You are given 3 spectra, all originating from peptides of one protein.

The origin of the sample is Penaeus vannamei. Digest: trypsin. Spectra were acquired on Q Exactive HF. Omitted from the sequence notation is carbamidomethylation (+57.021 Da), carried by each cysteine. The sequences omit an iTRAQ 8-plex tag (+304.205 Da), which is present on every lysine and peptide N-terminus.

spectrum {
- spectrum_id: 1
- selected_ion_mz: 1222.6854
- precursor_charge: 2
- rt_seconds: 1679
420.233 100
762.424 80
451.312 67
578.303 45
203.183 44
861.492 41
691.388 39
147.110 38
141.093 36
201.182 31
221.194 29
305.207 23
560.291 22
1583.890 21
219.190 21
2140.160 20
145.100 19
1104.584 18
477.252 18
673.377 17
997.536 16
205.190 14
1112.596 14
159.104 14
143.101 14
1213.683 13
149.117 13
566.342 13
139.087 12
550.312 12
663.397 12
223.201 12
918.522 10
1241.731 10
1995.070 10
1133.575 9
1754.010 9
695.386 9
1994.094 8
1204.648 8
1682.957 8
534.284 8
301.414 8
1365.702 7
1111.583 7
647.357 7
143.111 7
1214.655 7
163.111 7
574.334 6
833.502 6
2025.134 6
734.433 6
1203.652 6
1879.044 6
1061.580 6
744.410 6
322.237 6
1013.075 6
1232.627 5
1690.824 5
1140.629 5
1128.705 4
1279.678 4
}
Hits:
1) DGTIAVGGEVNKEDK | almost certain
What each peak is: {"y1 +K": 451.31, "y2 +D": 566.34, "y3 +E": 695.39, "y5 +NK": 1241.73, "y9": 1583.89, "y10 +V": 1682.96, "y11 +A": 1754.01, "y14 +GTI": 2025.13, "y14++": 1013.08, "b1 +D": 420.23, "b2 +G": 477.25, "b3 +T": 578.30, "b4 +I": 691.39, "b5 +A": 762.42, "b6 +V": 861.49, "b7 +G": 918.52, "b9 +GE": 1104.58, "b10 +V": 1203.65, "b13 +NKE": 1879.04, "b14 +D": 1994.09, "b14++": 997.54, "b3-H2O": 560.29, "b4-H2O": 673.38, "b5-H2O": 744.41, "a3": 550.31, "a4": 663.40, "a5": 734.43, "a6": 833.50, "precursor-H2O++": 1213.68, "b10 13C": 1204.65}

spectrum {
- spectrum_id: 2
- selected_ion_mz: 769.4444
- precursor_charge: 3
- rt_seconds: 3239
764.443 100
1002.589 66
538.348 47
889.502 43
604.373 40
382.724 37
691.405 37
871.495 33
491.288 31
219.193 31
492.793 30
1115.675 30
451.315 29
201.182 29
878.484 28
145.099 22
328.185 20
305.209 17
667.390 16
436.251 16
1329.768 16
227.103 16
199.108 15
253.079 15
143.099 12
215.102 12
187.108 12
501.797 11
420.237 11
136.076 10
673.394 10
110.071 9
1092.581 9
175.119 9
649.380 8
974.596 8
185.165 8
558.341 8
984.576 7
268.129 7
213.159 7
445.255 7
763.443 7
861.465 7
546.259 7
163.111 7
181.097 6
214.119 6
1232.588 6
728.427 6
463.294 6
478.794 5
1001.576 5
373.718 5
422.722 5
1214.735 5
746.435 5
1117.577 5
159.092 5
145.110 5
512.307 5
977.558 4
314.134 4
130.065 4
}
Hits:
1) WISPTILVDVNPESK | almost certain
What each peak is: {"y1 +K": 451.32, "y2 +S": 538.35, "y3 +E": 667.39, "y4 +P": 764.44, "y4++": 382.72, "y5 +N": 878.48, "y6 +V": 977.56, "y7 +D": 1092.58, "b1 +W": 491.29, "b2 +I": 604.37, "b3 +S": 691.41, "b5 +PT": 889.50, "b6 +I": 1002.59, "b7 +L": 1115.68, "b8 +V": 1214.74, "b9 +D": 1329.77, "y3-H2O": 649.38, "y4-H2O": 746.44, "y4-H2O++": 373.72, "y5-NH3": 861.47, "b3-H2O": 673.39, "b5-H2O": 871.50, "b6-H2O": 984.58, "a1": 463.29, "a6": 974.60, "precursor-H2O+++": 763.44, "internal PT-H2O": 181.10, "internal LV-CO": 185.17, "internal VD-CO": 187.11, "internal PT": 199.11, "internal LV": 213.16, "internal VN": 214.12, "internal VD": 215.10, "internal PE": 227.10, "internal PES": 314.13, "internal LVD": 328.19, "imm W": 159.09, "tag ion": 305.21}

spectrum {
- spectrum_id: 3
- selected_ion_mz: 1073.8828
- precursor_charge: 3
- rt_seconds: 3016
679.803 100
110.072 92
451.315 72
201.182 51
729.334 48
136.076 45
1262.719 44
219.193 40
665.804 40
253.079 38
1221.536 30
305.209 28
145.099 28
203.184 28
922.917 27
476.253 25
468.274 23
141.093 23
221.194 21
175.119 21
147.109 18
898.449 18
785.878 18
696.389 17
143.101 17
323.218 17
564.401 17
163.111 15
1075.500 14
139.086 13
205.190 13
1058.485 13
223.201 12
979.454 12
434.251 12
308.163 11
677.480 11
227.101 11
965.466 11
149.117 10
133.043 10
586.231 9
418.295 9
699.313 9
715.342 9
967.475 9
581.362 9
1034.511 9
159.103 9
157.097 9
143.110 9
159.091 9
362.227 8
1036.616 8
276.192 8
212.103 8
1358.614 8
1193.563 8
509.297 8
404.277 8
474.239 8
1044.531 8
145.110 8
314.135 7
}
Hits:
1) YLDSDCYHVICGGIPETEELLK | almost certain
What each peak is: {"y1 +K": 451.32, "y2 +L": 564.40, "y3 +L": 677.48, "y6 +TEE": 1036.62, "y8 +PE": 1262.72, "b1 +Y": 468.27, "b2 +L": 581.36, "b3 +D": 696.39, "b5 +SD": 898.45, "b6 +C": 1058.49, "b7 +Y": 1221.54, "b8 +H": 1358.61, "b8++": 679.80, "b9++ +V": 729.33, "b10++ +I": 785.88, "b13++ +CGG": 922.92, "b14++ +I": 979.45, "internal PE": 227.10, "internal PETEE": 586.23, "internal PETEEL": 699.31, "imm H": 110.07, "imm C(cam)": 133.04, "imm Y": 136.08}

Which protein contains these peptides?
Aldehyde dehydrogenase family 3 member B1 (C7M84_011378, A0A3R7Q7A4).

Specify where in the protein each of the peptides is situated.
YLDSDCYHVICGGIPETEELLK (154-175), DGTIAVGGEVNKEDK (297-311), WISPTILVDVNPESK (312-326).

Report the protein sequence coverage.
The peptides include 52 of the 354 residues of the protein (15%).